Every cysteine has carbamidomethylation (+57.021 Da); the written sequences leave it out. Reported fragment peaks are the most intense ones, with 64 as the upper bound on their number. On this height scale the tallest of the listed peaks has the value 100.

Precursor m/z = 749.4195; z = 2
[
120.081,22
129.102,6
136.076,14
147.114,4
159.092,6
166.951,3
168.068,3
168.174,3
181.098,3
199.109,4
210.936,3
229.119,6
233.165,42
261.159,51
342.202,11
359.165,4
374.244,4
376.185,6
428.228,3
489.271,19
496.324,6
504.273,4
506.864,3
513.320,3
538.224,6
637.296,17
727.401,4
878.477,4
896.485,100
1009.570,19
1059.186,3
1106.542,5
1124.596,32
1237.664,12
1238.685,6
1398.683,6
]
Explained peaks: [(147.114, "y(1) +K"), (496.324, "y(4) +HVL"), (896.485, "y(8)"), (1009.570, "y(9) +L"), (1124.596, "y(10) +D"), (261.159, "b(2) +FL"), (374.244, "b(3) +L"), (489.271, "b(4) +D"), (129.102, "y(1)-H2O"), (878.477, "y(8)-H2O"), (233.165, "a(2)"), (181.098, "int. PT-H2O"), (199.109, "int. PT"), (229.119, "int. LD"), (342.202, "int. LLD"), (538.224, "int. PTSN(+0.98)H"), (637.296, "int. PTSN(+0.98)HV"), (120.081, "F immonium")]
What it could be: {"FLLDLPTSN(+0.98)HVLK": 0.95}
Molecular formula: C70H112N16O20
Intensity explained: 80%
Protein's organism: Trichoplusia ni
Observed mass: 1496.824 Da
Order not fixed by the main ion series: F1-L2, P6-N9, H10-L12

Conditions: The study's record names Spodoptera frugiperda and Trichoplusia ni. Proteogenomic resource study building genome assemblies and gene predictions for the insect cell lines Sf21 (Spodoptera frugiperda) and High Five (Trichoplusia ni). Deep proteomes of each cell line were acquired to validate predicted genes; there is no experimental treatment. Sample details: strain: High Five; material: cells; extract: tryptic peptides, high pH reversed-phase prefractionated; method: MaxQuant Andromeda peak list, HCD FTMS. The digest was prepared with trypsin. Charge deconvolution was applied to those fragments whose charge was readable.